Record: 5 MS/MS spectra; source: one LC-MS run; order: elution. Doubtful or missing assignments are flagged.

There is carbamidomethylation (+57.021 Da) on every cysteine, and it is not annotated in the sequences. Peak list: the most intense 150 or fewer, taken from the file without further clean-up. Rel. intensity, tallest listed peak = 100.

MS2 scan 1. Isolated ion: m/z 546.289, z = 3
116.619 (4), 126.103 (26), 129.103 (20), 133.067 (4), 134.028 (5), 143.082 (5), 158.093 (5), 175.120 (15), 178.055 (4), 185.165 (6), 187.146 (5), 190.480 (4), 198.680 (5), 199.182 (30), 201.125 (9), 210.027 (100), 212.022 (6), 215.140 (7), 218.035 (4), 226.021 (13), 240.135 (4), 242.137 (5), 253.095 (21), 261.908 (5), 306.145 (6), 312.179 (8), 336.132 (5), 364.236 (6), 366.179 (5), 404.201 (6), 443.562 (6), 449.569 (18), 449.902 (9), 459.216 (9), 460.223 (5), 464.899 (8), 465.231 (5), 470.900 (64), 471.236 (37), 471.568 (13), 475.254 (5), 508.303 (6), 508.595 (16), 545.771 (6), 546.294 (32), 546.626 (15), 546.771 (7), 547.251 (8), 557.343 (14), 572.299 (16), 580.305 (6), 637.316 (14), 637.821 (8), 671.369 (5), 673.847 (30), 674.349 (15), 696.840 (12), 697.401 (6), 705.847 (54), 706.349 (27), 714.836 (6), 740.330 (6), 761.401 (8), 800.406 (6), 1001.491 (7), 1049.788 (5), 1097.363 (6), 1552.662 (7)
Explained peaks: 175.120 -> y1, 312.179 -> y2, 459.216 -> y3, 572.299 -> y4, 671.369 -> y5, 800.406 -> y6, 637.316 -> y10++, 705.847 -> y11++, 470.900 -> y11+++, 508.595 -> y12+++, 364.236 -> b3, 240.135 -> b4++, 580.305 -> b5, 158.093 -> y1-NH3, 508.303 -> y4-CH4SO, 673.847 -> y11-CH4SO++, 696.840 -> y11-H2O++, 199.182 -> a2, 366.179 -> int IHD, 460.223 -> y3 isotope, 471.236 -> y11+++ isotope, 471.568 -> y11+++ 2nd isotope, 637.821 -> y10++ isotope, 674.349 -> y11-CH4SO++ isotope, 706.349 -> y11++ isotope
Plausible peptides:
1) LIHDTKEEVLM[Oxidation]HR (99%)
Molecular formula: C70H117N21O22S
Backbone bonds with an ion: 11 of 12
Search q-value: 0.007

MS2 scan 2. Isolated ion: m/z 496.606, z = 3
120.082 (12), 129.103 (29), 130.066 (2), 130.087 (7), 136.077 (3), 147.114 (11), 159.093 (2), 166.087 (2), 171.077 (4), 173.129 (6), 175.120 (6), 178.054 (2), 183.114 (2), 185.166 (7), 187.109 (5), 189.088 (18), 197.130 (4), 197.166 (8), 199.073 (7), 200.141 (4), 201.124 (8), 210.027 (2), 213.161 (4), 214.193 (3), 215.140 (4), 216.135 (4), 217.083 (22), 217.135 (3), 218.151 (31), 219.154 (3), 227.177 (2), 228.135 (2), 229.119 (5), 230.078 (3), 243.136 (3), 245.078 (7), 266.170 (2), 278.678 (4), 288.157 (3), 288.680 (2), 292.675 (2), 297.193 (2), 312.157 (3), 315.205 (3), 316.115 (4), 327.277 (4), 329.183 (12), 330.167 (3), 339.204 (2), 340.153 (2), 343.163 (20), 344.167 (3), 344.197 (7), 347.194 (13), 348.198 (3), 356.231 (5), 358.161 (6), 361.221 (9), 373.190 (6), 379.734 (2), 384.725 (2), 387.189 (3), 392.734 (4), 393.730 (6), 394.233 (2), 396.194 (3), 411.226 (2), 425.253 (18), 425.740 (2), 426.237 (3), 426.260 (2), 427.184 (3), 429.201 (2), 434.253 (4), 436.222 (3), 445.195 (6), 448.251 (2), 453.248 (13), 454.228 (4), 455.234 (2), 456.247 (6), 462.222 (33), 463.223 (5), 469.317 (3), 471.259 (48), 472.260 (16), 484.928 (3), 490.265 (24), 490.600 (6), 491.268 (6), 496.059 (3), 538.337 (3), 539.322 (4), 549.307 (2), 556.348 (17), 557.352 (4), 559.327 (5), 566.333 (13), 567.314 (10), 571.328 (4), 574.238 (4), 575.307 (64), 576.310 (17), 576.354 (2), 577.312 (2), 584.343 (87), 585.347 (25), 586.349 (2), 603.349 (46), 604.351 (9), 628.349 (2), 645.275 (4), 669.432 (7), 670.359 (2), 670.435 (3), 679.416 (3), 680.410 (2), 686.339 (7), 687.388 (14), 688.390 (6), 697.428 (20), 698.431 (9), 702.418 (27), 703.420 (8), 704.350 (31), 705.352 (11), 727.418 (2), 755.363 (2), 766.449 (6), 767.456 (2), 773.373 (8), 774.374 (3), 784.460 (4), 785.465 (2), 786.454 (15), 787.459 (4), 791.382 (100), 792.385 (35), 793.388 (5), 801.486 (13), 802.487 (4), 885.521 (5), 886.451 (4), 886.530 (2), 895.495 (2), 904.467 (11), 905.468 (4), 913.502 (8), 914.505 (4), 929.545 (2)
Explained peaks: 147.114 -> y1, 347.194 -> y3, 462.222 -> y4, 575.307 -> y5, 288.157 -> y5++, 704.350 -> y6, 791.382 -> y7, 396.194 -> y7++, 904.467 -> y8, 356.231 -> b3, 471.259 -> b4, 584.343 -> b5, 292.675 -> b5++, 697.428 -> b6, 784.460 -> b7, 392.734 -> b7++, 913.502 -> b8, 129.103 -> y1-H2O, 130.087 -> y1-NH3, 329.183 -> y3-H2O, 330.167 -> y3-NH3, 445.195 -> y4-NH3, 686.339 -> y6-H2O, 773.373 -> y7-H2O, 387.189 -> y7-H2O++, 886.451 -> y8-H2O, 339.204 -> b3-NH3, 453.248 -> b4-H2O, 454.228 -> b4-NH3, 566.333 -> b5-H2O, 567.314 -> b5-NH3, 679.416 -> b6-H2O, 766.449 -> b7-H2O, 895.495 -> b8-H2O, 448.251 -> b8-H2O++, 214.193 -> a2, 556.348 -> a5, 669.432 -> a6, 173.129 -> int LS-CO, 183.114 -> int LS-H2O, 189.088 -> int SE-CO, 199.073 -> int SE-H2O, 200.141 -> int IN-CO, 201.124 -> int LS, 215.140 -> int EL-CO, 217.083 -> int SE, 227.177 -> int LL, 228.135 -> int IN, 229.119 -> int DL, 230.078 -> int ND, 243.136 -> int EL, 316.115 -> int DAE, 340.153 -> int ELD-H2O, 343.163 -> int IND, 358.161 -> int ELD, 429.201 -> int ELDA, 456.247 -> int INDL, 344.167 -> int IND isotope, 348.198 -> y3 isotope, 455.234 -> b4-NH3 isotope, 463.223 -> y4 isotope, 472.260 -> b4 isotope, 557.352 -> a5 isotope, 576.310 -> y5 isotope, 577.312 -> y5 2nd isotope, 585.347 -> b5 isotope, 586.349 -> b5 2nd isotope, 670.435 -> a6 isotope, 698.431 -> b6 isotope, 705.352 -> y6 isotope, 767.456 -> b7-H2O isotope, 774.374 -> y7-H2O isotope, 785.465 -> b7 isotope, 792.385 -> y7 isotope, 793.388 -> y7 2nd isotope, 905.468 -> y8 isotope, 914.505 -> b8 isotope
Plausible peptides:
1) KINDLLSELDAEK (75%)
2) KINDLLSELDEAK (20%)
These differ by one swap of neighbours.

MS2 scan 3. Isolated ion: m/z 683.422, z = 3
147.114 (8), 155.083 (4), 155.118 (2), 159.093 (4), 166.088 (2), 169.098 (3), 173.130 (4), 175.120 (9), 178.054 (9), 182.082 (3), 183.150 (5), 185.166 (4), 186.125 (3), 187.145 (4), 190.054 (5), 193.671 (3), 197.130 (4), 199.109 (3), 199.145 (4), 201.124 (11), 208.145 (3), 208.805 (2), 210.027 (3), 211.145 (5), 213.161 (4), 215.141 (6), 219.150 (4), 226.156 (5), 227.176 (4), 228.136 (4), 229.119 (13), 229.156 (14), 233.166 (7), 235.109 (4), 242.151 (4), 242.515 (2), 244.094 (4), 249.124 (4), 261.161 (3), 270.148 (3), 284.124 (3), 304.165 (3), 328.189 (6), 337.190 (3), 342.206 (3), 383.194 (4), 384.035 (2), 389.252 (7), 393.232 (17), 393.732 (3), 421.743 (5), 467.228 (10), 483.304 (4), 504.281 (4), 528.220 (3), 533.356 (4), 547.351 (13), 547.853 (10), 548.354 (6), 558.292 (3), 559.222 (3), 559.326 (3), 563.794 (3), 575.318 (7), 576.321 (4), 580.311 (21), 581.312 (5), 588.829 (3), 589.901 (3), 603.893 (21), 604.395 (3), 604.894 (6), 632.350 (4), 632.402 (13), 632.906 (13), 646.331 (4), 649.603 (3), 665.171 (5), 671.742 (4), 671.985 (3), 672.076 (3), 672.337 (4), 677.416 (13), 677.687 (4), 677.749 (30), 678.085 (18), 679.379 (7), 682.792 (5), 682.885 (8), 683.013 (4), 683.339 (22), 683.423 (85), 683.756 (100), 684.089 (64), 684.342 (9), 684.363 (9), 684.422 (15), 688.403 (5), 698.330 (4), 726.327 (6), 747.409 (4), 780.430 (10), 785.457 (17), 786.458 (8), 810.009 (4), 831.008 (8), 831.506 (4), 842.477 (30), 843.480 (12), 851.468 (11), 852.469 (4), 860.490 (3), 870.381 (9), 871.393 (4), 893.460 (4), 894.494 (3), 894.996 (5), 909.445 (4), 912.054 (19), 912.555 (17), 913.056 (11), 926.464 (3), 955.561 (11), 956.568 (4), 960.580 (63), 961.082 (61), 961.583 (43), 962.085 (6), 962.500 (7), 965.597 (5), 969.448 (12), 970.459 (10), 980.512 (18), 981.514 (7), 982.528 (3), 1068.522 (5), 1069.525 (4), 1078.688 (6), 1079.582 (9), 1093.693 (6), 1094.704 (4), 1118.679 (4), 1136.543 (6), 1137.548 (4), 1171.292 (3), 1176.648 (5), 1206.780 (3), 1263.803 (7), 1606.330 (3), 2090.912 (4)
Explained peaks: 175.120 -> y1, 389.252 -> y3, 504.281 -> y4, 575.318 -> y5, 688.403 -> y6, 785.457 -> y7, 393.232 -> y7++, 842.477 -> y8, 421.743 -> y8++, 955.561 -> y9, 810.009 -> y15++, 912.054 -> y17++, 960.580 -> y18++, 226.156 -> b2, 1093.693 -> b10, 547.351 -> b10++, 1206.780 -> b11, 603.893 -> b11++, 1263.803 -> b12, 632.402 -> b12++, 186.125 -> y3-H2O++, 558.292 -> y5-NH3, 208.145 -> b2-H2O, 677.416 -> parent-H2O+++, 677.749 -> parent-NH3+++, 683.423 -> parent+++, 155.083 -> int PG, 183.150 -> int PI-CO, 185.166 -> int VL-CO, 187.145 -> int IT-CO, 197.130 -> int PV, 199.145 -> int VV, 201.124 -> int DI-CO, 211.145 -> int PI, 213.161 -> int VL, 215.141 -> int IT, 227.176 -> int LL, 229.119 -> int DI, 304.165 -> int GFV, 393.732 -> y7++ isotope, 547.853 -> b10++ isotope, 548.354 -> b10++ 2nd isotope, 576.321 -> y5 isotope, 604.395 -> b11++ isotope, 632.906 -> b12++ isotope, 678.085 -> parent-NH3+++ isotope, 683.756 -> parent+++ isotope, 684.089 -> parent+++ 2nd isotope, 684.422 -> parent+++ 3rd isotope, 786.458 -> y7 isotope, 843.480 -> y8 isotope, 912.555 -> y17++ isotope, 913.056 -> y17++ 2nd isotope, 956.568 -> y9 isotope, 961.082 -> y18++ isotope, 961.583 -> y18++ 2nd isotope, 962.085 -> y18++ 3rd isotope, 1094.704 -> b10 isotope
Plausible peptides:
1) KPGFVRPVVLLGPIADITR (99%)
Molecular formula: C96H162N26O23
Backbone bonds with an ion: 11 of 18
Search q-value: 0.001

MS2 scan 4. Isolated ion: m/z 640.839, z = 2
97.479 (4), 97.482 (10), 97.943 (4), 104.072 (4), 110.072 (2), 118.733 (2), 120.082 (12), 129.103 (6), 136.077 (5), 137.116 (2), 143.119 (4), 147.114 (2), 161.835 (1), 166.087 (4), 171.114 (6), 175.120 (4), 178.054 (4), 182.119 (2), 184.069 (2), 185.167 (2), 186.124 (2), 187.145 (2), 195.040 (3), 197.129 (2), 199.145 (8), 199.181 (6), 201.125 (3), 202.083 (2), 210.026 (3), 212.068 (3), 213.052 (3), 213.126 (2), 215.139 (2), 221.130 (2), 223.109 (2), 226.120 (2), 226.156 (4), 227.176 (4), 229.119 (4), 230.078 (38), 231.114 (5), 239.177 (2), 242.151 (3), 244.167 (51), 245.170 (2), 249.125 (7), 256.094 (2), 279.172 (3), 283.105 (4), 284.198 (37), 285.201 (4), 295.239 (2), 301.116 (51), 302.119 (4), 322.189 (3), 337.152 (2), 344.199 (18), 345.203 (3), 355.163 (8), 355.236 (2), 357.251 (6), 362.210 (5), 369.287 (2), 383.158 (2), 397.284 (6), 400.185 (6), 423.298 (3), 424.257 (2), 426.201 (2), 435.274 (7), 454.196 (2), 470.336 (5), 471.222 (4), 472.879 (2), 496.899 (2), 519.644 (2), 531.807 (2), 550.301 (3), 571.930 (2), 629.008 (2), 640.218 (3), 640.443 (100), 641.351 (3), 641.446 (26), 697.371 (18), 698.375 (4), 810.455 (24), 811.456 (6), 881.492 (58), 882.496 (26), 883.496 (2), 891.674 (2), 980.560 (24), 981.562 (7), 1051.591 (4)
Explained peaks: 175.120 -> y1, 322.189 -> y2, 435.274 -> y3, 550.301 -> y4, 697.371 -> y5, 810.455 -> y6, 881.492 -> y7, 980.560 -> y8, 1051.591 -> y9, 230.078 -> b2, 301.116 -> b3, 400.185 -> b4, 471.222 -> b5, 212.068 -> b2-H2O, 213.052 -> b2-NH3, 283.105 -> b3-H2O, 383.158 -> b4-NH3, 454.196 -> b5-NH3, 202.083 -> a2, 143.119 -> int AV-CO, 171.114 -> int AV, 201.125 -> int DL-CO, 229.119 -> int DL, 242.151 -> int AVA, 284.198 -> int VAI, 355.236 -> int AVAI, 120.082 -> imm F, 285.201 -> int VAI isotope, 302.119 -> b3 isotope, 698.375 -> y5 isotope, 811.456 -> y6 isotope, 882.496 -> y7 isotope, 883.496 -> y7 2nd isotope, 981.562 -> y8 isotope
Plausible peptides:
1) DNAVAIFDLFR (99%)
Molecular formula: C59H89N15O17
Backbone bonds with an ion: 9 of 10
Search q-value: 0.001

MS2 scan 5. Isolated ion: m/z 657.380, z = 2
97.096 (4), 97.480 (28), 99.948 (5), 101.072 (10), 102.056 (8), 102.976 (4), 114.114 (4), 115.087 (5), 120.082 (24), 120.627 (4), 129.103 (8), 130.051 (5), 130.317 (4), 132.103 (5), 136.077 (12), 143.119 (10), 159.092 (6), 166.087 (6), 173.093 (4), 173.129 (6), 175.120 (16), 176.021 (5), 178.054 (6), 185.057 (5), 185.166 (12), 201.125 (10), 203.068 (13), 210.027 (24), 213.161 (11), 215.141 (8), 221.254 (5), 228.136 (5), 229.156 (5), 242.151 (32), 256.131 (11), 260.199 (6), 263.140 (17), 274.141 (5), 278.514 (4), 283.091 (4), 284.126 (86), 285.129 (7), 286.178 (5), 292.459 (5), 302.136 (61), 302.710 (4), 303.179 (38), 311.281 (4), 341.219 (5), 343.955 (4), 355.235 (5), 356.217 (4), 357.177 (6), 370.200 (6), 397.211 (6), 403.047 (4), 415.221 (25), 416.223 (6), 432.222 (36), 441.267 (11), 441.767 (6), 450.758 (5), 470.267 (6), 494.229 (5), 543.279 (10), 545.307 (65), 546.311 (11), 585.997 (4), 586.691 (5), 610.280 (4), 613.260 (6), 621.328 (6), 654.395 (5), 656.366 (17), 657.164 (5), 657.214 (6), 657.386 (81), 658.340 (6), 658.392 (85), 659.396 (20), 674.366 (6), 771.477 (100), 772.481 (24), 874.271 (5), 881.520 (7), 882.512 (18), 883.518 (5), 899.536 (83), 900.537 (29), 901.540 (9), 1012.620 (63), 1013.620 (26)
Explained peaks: 175.120 -> y1, 303.179 -> y3, 432.222 -> y4, 545.307 -> y5, 771.477 -> y7, 899.536 -> y8, 1012.620 -> y9, 203.068 -> b2, 302.136 -> b3, 415.221 -> b4, 543.279 -> b5, 881.520 -> y8-H2O, 882.512 -> y8-NH3, 441.267 -> y8-H2O++, 185.057 -> b2-H2O, 284.126 -> b3-H2O, 397.211 -> b4-H2O, 274.141 -> a3, 185.166 -> int VL-CO, 213.161 -> int VL, 242.151 -> int LQ, 341.219 -> int VLQ, 355.235 -> int LQL, 356.217 -> int LLE, 101.072 -> imm Q, 102.056 -> imm E, 285.129 -> b3-H2O isotope, 416.223 -> b4 isotope, 441.767 -> y8-H2O++ isotope, 546.311 -> y5 isotope, 772.481 -> y7 isotope, 883.518 -> y8-NH3 isotope, 900.537 -> y8 isotope, 901.540 -> y8 2nd isotope, 1013.620 -> y9 isotope
Plausible peptides:
1) DSVLQLLLEGAR (99%)
Molecular formula: C57H100N16O19
Backbone bonds with an ion: 8 of 11
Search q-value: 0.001

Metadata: The study compares how the proteome of coral tissue and skeletal matrix of Montipora capitata responds to thermal bleaching. Colonies were split into clonal halves kept at ambient (about 25 °C) or raised (about 30 °C) temperature. The runs deposited here are skeletal matrix samples from non-bleached corals. Proteolysis was carried out with trypsin. The fragmentation method was HCD, and the measurements were made on Q Exactive.